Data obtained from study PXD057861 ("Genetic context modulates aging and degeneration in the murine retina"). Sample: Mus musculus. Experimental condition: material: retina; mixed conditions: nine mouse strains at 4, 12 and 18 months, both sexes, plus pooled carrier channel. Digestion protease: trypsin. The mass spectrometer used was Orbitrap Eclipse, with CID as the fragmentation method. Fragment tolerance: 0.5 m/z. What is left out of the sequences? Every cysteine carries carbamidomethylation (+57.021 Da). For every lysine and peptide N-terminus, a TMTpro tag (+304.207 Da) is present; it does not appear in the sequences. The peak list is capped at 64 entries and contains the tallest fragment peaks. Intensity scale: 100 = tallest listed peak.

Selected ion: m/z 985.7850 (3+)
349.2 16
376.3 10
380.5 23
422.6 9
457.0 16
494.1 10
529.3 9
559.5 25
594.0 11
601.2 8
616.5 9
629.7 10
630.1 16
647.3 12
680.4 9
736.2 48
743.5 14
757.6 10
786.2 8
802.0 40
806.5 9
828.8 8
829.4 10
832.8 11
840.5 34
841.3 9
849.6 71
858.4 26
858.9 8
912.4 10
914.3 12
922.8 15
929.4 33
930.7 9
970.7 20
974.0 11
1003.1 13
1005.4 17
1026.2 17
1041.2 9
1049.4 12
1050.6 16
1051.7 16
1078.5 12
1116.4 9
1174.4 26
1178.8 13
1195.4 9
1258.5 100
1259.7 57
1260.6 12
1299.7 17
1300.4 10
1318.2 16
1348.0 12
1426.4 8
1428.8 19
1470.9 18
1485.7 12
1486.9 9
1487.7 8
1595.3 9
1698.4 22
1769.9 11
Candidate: ASHGEGSGEAAPDGEGNQAAGGPGPGSSSR
Assignment confidence: 0.99
Competing matches: nothing close
Mods: only the fixed ones | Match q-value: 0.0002 | Protein match: Flt3-interacting zinc finger protein 1 (Fiz1, Q9WTJ4) | Location: 384-413 | Protein's organism: Mus musculus | Observed mass: 2954.333 Da | Residues the ladder does not order: S2-H3, G4-E9, P12-D13, G14-E15, G16-N17, Q18-A19, G21-P23, G24-S27, S29-R30
Identified fragments: 1258.5: b11; 849.6: y19++; 1259.7: b11 isotope; 736.2: b13++; 840.5: y19-H2O++; 929.4: y11; 858.4: y10; 1299.7: y15; 349.2: y3; 743.5: y17++; 1178.8: y27++; 1049.4: b20++; 1348.0: b28++; 914.3: b17++; 647.3: y7; 1485.7: y17; 629.7: b11++; 912.4: y11-NH3 or b7-H2O; 376.3: b1; 1116.4: b9; 1486.9: y17 isotope; 828.8: b15++